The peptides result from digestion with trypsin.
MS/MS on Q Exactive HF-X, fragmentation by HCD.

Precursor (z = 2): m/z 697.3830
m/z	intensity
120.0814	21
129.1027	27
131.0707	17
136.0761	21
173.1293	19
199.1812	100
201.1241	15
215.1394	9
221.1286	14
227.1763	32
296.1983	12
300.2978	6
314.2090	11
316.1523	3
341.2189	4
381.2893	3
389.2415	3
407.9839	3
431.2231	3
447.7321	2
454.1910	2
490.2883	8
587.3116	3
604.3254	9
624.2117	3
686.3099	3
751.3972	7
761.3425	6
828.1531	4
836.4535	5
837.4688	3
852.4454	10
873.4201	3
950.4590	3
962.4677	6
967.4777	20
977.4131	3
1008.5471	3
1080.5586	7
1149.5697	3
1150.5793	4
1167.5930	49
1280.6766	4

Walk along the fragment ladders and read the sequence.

The precursor sits at m/z 697.3830 with charge 2+, so the neutral mass is 1392.751 Da.

Take water plus a proton (19.018) as the start and read the y series from the C-terminus:
y(n) 389.2415: +370.2237 = residues left unassigned
y(n) 490.2883: +101.0468 = T
y(n) 604.3254: +114.0371 = N
y(n) 751.3972: +147.0718 = F
y(n) 852.4454: +101.0482 = T
y(n) 967.4777: +115.0323 = D
y(n) 1080.5586: +113.0809 = L/I
y(n) 1167.5930: +87.0344 = S
y(n) 1280.6766: +113.0836 = L/I
Last y -> MH+ (whole peptide): 113.08 = L/I

With a proton (1.007) as the starting point, the b ladder from the N-terminus reads:
b2 227.1763: +226.1690 = perhaps L/I + L/I
b3 314.2090: +87.0327 = S

Reading, N- to C-terminus: LLSLDTFNT[gap 370.2237] (unresolved stretches are given as masses). Each L may be isoleucine.

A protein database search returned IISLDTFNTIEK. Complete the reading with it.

The gap of 370.2237 is IEK, calculated 370.222.
Whole peptide: calculated 1392.750 Da, measured 1392.751.

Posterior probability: 99%
Fragment assignments:
120.0814 immonium F
129.1027 y1-H2O
173.1293 int(IS-CO)
199.1812 a2
201.1241 int(IS)
215.1394 int(TI)
227.1763 b2
296.1983 b3-H2O
314.2090 b3
316.1523 int(SLD)
389.2415 y3
490.2883 y4
587.3116 y5-NH3
604.3254 y5
751.3972 y6
852.4454 y7
950.4590 y8-NH3
967.4777 y8
1080.5586 y9
1149.5697 y10-H2O
1150.5793 y10-NH3
1167.5930 y10
1280.6766 y11